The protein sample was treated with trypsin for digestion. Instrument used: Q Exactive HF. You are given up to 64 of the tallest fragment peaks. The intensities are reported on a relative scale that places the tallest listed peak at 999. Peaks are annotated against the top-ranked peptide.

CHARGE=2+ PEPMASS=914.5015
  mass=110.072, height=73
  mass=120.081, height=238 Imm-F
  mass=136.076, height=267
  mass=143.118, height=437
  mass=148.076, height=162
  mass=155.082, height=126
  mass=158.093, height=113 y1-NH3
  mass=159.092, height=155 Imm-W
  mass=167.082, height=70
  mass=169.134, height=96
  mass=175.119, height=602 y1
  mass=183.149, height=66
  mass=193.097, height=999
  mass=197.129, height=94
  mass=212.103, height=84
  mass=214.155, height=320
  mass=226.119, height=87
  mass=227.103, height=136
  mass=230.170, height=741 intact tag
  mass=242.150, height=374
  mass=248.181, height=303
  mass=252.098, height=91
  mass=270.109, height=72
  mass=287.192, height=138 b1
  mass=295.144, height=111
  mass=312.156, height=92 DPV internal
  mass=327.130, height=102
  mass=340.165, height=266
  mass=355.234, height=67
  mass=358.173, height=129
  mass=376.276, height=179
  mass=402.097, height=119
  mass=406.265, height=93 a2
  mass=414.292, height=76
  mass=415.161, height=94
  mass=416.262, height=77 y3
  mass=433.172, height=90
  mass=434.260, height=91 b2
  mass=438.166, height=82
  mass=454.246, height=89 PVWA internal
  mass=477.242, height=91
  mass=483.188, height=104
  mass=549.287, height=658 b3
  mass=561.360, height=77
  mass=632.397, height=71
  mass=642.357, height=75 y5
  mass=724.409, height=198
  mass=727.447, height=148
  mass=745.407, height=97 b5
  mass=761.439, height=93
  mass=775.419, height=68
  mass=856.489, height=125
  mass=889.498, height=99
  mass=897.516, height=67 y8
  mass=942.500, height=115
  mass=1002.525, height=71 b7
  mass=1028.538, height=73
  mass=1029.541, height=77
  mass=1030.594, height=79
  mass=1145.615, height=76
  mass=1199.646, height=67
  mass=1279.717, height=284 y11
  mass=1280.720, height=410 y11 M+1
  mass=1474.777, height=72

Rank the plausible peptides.
1) (tmt)-GFDPVWAIAPELQR (prob. 99%)

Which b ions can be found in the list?
b1, b2, b3, b5 and b7.

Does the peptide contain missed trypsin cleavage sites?
Count: 0.

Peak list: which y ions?
y1, y3, y5, y8 and y11.